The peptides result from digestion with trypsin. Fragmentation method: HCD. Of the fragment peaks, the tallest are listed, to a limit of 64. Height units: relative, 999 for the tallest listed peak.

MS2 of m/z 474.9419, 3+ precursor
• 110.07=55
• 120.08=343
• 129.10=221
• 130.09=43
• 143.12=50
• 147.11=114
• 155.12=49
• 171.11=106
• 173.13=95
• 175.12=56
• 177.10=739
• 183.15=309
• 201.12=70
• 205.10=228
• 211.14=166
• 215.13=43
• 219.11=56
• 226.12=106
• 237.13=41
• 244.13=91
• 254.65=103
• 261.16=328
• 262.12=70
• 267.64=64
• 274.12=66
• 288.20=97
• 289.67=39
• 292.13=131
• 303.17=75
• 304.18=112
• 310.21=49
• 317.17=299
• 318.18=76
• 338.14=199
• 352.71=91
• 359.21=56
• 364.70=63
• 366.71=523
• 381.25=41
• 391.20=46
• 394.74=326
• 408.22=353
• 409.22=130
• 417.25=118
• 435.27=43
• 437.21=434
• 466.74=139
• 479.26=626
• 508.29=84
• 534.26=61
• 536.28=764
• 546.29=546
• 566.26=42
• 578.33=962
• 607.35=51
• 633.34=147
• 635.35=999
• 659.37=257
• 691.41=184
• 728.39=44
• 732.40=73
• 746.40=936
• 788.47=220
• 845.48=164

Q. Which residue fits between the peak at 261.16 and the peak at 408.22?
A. The match is phenylalanine (F): gap 147.06, residue mass 147.07.

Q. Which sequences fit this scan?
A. AEHVVVPIVAFNK
Match confidence: 99%
Close rivals: n/a

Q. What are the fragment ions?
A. [(110.07, "H immonium"), (120.08, "F immonium"), (129.10, "y(1)-H2O"), (130.09, "y(1)-NH3"), (143.12, "internal VA-CO"), (147.11, "y(1)"), (171.11, "internal VA"), (183.15, "internal PI-CO"), (211.14, "internal PI"), (219.11, "b(4)++"), (237.13, "internal HV"), (244.13, "y(2)-NH3"), (261.16, "y(2)"), (262.12, "internal FN"), (289.67, "y(5)++"), (310.21, "internal VPI"), (318.18, "b(6)++"), (338.14, "b(3)"), (366.71, "b(7)++"), (381.25, "internal PIVA"), (391.20, "y(3)-NH3"), (394.74, "y(7)++"), (408.22, "y(3)"), (409.22, "a(4)"), (435.27, "internal HVVV"), (437.21, "b(4)"), (479.26, "y(4)"), (508.29, "a(5)"), (536.28, "b(5)"), (578.33, "y(5)"), (607.35, "a(6)"), (635.35, "b(6)"), (691.41, "y(6)"), (732.40, "b(7)"), (788.47, "y(7)"), (845.48, "b(8)")]